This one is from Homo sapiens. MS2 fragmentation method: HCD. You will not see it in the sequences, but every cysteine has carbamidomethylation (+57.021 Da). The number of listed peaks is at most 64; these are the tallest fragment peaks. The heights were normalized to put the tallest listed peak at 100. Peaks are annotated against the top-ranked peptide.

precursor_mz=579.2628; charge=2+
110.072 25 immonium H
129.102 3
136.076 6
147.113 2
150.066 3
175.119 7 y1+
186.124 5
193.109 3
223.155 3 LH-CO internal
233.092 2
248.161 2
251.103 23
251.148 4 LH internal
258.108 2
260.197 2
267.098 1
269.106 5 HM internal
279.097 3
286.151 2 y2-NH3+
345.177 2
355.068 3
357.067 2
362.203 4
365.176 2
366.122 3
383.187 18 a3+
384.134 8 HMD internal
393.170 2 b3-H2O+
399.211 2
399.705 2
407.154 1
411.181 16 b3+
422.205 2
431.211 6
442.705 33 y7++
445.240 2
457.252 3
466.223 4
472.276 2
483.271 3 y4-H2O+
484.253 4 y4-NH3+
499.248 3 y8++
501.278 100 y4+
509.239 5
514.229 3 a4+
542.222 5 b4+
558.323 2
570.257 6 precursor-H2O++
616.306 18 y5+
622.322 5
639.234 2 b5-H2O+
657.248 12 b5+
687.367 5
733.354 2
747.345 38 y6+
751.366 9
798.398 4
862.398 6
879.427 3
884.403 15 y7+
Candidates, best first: {"CLHMDPTQR": "near certain, 99%"}
Modifications: only the fixed ones
Molecular formula: C46H76N16O15S2
Calculated monoisotopic mass: 1156.5117 Da
Precursor mass error: -0.6 ppm
Matched intensity: 71%
Bond coverage: 6 of 8
From protein: Cyclin-dependent kinase-like 1 (CDKL1, Q00532)
Precursor neutral mass: 1156.511 Da
Residues the ladder does not order: P6-Q8